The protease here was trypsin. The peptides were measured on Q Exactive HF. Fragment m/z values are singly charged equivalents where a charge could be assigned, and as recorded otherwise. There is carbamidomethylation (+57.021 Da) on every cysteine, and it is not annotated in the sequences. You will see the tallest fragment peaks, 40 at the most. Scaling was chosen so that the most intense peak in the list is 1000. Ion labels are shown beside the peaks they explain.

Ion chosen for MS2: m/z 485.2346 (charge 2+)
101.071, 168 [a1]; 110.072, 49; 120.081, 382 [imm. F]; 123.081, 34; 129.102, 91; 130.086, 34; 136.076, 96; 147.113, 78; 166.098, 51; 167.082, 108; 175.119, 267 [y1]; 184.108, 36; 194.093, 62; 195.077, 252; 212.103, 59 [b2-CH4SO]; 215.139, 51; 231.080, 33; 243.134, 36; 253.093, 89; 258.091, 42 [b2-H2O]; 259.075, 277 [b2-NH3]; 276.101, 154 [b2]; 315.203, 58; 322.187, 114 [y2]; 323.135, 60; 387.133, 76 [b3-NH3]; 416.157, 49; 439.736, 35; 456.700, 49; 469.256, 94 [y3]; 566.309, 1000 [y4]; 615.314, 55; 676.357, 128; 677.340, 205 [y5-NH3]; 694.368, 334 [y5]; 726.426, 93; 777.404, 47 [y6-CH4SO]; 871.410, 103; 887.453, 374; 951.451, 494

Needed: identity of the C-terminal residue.
Arginine, written R.

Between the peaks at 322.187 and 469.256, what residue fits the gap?
For a gap of 147.069, the match is phenylalanine (F), with residue mass 147.068.

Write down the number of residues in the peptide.
Length: 7 residues.

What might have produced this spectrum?
QM[+15.9949]QPFFR [confident, 99%]

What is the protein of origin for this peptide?
Schlafen family member 11 (SLFN11, Q7Z7L1), residues 430 to 436.

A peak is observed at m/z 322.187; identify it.
The peak at m/z 322.187 is y2: the last 2 residues (FR), charge 1+.

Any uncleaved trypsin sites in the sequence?
None were missed.